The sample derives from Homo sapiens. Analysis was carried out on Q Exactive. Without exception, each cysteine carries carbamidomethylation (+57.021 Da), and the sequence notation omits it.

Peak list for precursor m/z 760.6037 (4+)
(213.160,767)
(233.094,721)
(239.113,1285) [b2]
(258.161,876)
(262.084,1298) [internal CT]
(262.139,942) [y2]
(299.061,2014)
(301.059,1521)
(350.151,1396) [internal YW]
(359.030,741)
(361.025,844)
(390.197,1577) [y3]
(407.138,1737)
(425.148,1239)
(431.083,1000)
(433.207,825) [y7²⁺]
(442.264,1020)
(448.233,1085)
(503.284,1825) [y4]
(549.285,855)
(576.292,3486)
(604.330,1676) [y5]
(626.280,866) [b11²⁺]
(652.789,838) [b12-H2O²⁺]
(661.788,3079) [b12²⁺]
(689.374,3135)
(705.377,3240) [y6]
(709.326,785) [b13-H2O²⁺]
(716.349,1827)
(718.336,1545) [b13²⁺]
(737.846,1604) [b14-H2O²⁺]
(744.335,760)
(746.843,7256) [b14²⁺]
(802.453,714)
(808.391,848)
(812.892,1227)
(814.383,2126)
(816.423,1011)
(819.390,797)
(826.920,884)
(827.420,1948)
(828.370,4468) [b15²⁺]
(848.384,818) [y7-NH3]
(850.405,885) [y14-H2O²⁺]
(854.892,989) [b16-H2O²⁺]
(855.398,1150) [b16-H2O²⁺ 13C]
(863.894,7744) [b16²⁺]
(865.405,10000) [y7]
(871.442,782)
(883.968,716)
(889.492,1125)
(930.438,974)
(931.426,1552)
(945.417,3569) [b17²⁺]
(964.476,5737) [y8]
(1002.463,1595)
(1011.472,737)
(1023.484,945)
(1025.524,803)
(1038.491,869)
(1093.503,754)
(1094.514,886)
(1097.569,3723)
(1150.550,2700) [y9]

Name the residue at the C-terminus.
Lysine (K)

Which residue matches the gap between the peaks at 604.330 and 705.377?
The interval measures 101.047 and matches threonine (T), residue mass 101.048.

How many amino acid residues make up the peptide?
Its length is 26 residues.

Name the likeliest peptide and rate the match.
* HTTELNMHTEGALGYAYWVCTTLQDK (prob. 0.99)